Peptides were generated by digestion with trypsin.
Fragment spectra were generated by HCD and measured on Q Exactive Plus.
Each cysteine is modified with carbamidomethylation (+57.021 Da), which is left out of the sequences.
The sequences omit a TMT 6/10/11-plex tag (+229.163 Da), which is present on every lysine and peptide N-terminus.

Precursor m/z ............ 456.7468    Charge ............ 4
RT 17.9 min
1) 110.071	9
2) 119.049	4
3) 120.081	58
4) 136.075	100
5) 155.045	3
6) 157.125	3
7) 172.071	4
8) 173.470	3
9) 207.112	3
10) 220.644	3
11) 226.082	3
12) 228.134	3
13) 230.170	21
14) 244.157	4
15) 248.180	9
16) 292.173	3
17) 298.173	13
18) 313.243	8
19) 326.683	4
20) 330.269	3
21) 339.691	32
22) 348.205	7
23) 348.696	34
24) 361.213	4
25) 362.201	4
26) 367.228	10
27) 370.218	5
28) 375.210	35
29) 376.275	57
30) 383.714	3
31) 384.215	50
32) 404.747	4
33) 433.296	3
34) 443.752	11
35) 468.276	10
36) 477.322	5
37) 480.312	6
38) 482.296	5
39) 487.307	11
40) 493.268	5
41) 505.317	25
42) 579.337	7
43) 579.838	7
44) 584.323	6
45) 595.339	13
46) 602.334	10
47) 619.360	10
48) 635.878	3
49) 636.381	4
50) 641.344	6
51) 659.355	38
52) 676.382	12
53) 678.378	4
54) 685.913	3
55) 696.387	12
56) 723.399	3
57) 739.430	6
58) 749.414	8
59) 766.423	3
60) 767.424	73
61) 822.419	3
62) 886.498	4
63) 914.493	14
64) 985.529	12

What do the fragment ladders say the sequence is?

Since the precursor at m/z 456.7468 has charge 4+, its neutral mass is 1822.958 Da.

Here is the y series, read from the C-terminus and starting from water plus a proton (19.018):
y1 376.275: +357.257 = K(+229.16)
y2 505.317: +129.042 = E
y3 619.360: +114.043 = N
y4 676.382: +57.022 = G
What is left from the last y ion to MH+: 1147.58 = an unassigned stretch

With a proton (1.007) as the starting point, the b ladder from the N-terminus reads:
b1 367.228: +366.221 = H with the terminal +229.16
b2 480.312: +113.084 = L/I
b3 595.339: +115.027 = D
b4 696.387: +101.048 = T
b5 767.424: +71.037 = A
b6 914.493: +147.069 = F
b7 985.529: +71.036 = A

b 985.529 plus y 676.382 differs from the neutral mass plus two protons by 163.06 = Y

The matched sequence, HIDTAFAYGNEK, has a theoretical mass of 1822.962 Da. The ladders do not distinguish L from I.

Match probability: 99%
Marked peaks:
- 110.071: immonium H
- 120.081: immonium F
- 136.075: immonium Y
- 172.071: internal GN
- 230.170: intact tag
- 244.157: y2-18^2
- 298.173: b3^2
- 339.691: b4-18^2
- 348.696: b4^2
- 367.228: b1
- 375.210: b5-18^2
- 376.275: y1
- 384.215: b5^2
- 480.312: b2
- 487.307: y2-18
- 493.268: b7^2
- 505.317: y2
- 595.339: b3
- 602.334: y3-17
- 619.360: y3
- 659.355: y4-17
- 676.382: y4
- 678.378: b4-18
- 696.387: b4
- 739.430: a5
- 749.414: b5-18
- 767.424: b5
- 822.419: y5-17
- 886.498: a6
- 914.493: b6
- 985.529: b7